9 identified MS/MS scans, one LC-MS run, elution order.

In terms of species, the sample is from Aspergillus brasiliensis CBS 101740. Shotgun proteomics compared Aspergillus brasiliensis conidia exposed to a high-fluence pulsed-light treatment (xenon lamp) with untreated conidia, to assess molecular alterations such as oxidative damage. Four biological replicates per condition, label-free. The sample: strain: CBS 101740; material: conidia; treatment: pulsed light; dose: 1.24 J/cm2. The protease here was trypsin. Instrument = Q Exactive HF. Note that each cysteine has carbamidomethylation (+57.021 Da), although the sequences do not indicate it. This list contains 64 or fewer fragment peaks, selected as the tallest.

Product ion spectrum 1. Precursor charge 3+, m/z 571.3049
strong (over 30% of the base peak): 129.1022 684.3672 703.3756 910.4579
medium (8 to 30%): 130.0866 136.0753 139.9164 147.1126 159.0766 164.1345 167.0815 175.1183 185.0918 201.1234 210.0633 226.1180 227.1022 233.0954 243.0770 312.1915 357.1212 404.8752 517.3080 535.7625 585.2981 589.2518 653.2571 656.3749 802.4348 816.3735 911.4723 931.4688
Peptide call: DALREVPEVGEAGNKK
How sure: fairly high, 90%
Calculated monoisotopic mass: 1710.8901 Da
Peak annotations: 129.1022 y1-H2O | 130.0866 y1-NH3 | 147.1126 y1 | 159.0766 a2 | 227.1022 PE internal | 517.3080 y5 | 585.2981 b5 | 656.3749 a6 | 684.3672 b6 | 703.3756 y7 | 802.4348 y8 | 910.4579 b8 | 931.4688 y9

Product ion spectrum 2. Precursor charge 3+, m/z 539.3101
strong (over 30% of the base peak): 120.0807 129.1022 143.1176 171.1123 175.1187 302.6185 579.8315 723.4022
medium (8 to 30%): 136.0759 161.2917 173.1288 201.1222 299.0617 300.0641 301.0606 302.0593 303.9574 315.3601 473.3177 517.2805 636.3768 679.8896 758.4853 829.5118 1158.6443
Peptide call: GLSSISNQIKDLGKR
How sure: high, 99%
Calculated monoisotopic mass: 1614.9053 Da
Peak annotations: 143.1176 a2 | 171.1123 b2 | 173.1288 LS-CO internal | 175.1187 y1 | 201.1222 LS internal | 473.3177 y4 | 579.8315 y10++ | 636.3768 y11++ | 679.8896 y12++ | 723.4022 y13++

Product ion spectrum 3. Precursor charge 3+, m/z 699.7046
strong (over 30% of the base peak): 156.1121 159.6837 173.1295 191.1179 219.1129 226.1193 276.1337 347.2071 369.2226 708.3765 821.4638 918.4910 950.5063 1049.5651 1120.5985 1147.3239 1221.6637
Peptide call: FAGVETTGLTAVELHTTPPR
How sure: fairly high, 90%
Calculated monoisotopic mass: 2096.0902 Da
Peak annotations: 191.1179 a2 | 219.1129 b2 | 276.1337 b3 | 369.2226 y3 | 708.3765 y6 | 821.4638 y7 | 950.5063 y8 | 1049.5651 y9 | 1120.5985 y10 | 1221.6637 y11

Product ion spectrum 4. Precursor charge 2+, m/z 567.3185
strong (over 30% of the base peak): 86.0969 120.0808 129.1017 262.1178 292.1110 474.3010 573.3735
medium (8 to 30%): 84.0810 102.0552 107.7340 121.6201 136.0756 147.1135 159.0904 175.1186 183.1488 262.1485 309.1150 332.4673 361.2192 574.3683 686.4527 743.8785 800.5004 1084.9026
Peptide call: ADFNIVLVSR
How sure: high, 99%
Calculated monoisotopic mass: 1132.6241 Da
Peak annotations: 86.0969 L/I immonium | 120.0808 F immonium | 175.1186 y1 | 262.1178 FN internal | 262.1485 y2 | 361.2192 y3 | 474.3010 y4 | 573.3735 y5 | 686.4527 y6 | 800.5004 y7

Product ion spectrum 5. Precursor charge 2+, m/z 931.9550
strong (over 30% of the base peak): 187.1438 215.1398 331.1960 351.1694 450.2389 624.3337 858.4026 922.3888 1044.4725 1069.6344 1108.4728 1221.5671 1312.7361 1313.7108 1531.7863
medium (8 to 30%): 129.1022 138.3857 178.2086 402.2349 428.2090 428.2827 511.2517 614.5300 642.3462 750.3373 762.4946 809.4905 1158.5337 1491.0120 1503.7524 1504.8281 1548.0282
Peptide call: TIAADGLIWGDNGEVM(+15.99)GK
How sure: fairly high, 90%
Calculated monoisotopic mass: 1861.8880 Da
Peak annotations: 129.1022 y1-H2O | 187.1438 a2 | 215.1398 b2 | 351.1694 y3 | 450.2389 y4 | 511.2517 b6-H2O | 624.3337 b7-H2O | 642.3462 b7 | 750.3373 y7 | 922.3888 y9 | 1044.4725 y10-CH4SO | 1108.4728 y10 | 1221.5671 y11

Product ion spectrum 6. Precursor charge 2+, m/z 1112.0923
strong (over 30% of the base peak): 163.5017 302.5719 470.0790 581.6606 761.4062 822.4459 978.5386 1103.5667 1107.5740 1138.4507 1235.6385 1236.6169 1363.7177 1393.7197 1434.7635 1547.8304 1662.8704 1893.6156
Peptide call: VQGYLDLAKQEGVSVYLGGAR
How sure: fairly high, 90%
Calculated monoisotopic mass: 2222.1695 Da
Peak annotations: 822.4459 y8 | 978.5386 y10 | 1103.5667 precursor-NH3++ | 1107.5740 y11 | 1235.6385 y12 | 1363.7177 y13 | 1434.7635 y14 | 1547.8304 y15 | 1662.8704 y16

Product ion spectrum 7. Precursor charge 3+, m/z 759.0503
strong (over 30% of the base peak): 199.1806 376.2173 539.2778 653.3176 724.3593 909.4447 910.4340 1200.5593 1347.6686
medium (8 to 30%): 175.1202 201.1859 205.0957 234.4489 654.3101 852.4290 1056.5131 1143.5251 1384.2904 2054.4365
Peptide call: IINTASSAGLFGSFGQANYSAAK
How sure: fairly high, 90%
Calculated monoisotopic mass: 2274.1281 Da
Peak annotations: 199.1806 a2 | 205.0957 FG internal | 376.2173 y4 | 539.2778 y5 | 653.3176 y6 | 724.3593 y7 | 852.4290 y8 | 909.4447 y9 | 1056.5131 y10 | 1143.5251 y11 | 1200.5593 y12

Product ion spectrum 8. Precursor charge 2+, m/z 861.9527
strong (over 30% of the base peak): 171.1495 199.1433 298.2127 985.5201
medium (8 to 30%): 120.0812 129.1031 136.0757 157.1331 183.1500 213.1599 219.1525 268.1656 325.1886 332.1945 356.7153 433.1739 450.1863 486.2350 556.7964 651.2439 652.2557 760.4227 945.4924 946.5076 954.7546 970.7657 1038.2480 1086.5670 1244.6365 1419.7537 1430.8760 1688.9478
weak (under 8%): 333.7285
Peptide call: IAFFSATPQGGGVALMR
How sure: fairly high, 90%
Calculated monoisotopic mass: 1721.8923 Da
Peak annotations: 120.0812 F immonium | 157.1331 a2 | 332.1945 b3 | 985.5201 y10 | 1086.5670 y11 | 1244.6365 y13

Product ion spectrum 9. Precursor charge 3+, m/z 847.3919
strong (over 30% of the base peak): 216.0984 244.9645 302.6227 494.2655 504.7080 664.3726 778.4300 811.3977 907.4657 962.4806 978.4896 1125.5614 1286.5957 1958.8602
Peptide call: NTTDVTTLFDFCFAENGLTAFR
How sure: fairly high, 90%
Calculated monoisotopic mass: 2539.1689 Da
Peak annotations: 216.0984 b2 | 494.2655 y4 | 664.3726 y6 | 778.4300 y7 | 907.4657 y8 | 978.4896 y9 | 1125.5614 y10